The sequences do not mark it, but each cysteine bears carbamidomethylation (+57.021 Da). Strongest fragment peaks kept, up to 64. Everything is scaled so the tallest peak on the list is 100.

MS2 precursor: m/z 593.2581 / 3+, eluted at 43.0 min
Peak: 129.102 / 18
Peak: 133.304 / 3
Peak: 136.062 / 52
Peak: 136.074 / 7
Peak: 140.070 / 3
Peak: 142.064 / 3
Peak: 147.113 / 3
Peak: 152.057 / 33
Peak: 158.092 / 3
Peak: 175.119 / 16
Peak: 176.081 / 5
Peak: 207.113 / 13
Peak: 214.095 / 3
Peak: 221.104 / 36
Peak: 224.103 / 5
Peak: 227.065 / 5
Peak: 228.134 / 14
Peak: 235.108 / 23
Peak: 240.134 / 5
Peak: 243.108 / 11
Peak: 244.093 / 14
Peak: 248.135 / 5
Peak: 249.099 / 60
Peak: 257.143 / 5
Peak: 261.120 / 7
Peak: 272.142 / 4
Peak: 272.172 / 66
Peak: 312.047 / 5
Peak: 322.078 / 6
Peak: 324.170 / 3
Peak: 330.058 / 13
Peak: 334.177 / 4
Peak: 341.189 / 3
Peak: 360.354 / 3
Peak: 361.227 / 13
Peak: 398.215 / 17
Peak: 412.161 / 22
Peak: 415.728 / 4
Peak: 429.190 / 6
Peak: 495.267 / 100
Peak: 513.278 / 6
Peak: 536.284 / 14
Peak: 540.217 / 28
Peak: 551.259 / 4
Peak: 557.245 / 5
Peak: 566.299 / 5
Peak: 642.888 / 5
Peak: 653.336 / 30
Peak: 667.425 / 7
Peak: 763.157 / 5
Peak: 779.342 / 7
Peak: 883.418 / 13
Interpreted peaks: {"y1": 175.119, "y2": 272.172, "b2": 249.099, "b3": 412.161, "b4": 540.217, "y1-NH3": 158.092, "y3-H3PO4": 341.189, "y4-H3PO4": 398.215, "y5-H3PO4": 495.267, "y5-H3PO4^2+": 248.135, "y6-H3PO4": 566.299, "y7-H3PO4": 653.336, "y9-H3PO4": 883.418, "b6-H2O": 779.342, "a2": 221.104, "internal-PGS(+79.97)": 322.078, "internal-HYQ": 429.190, "immonium Y": 136.074}
Interpretation: (-17.03)-QHYQKETESAPGS(+79.97)PR [98%]
Modifications: cyclisation to pyroglutamate on the N-terminus and phosphorylation on S13
Theoretical neutral mass: 1776.7468 Da
Cleavages seen: 5 of 14
Protein match: La-related protein 1 (Larp1, Q6ZQ58)
Taxon: Mus musculus
Order not shown by the fragments: Q1-H2, K5-S13

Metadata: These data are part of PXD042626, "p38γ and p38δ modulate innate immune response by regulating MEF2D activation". Organism(s): Mus musculus. Peptides were produced with trypsin as the protease. MS used: Q Exactive HF.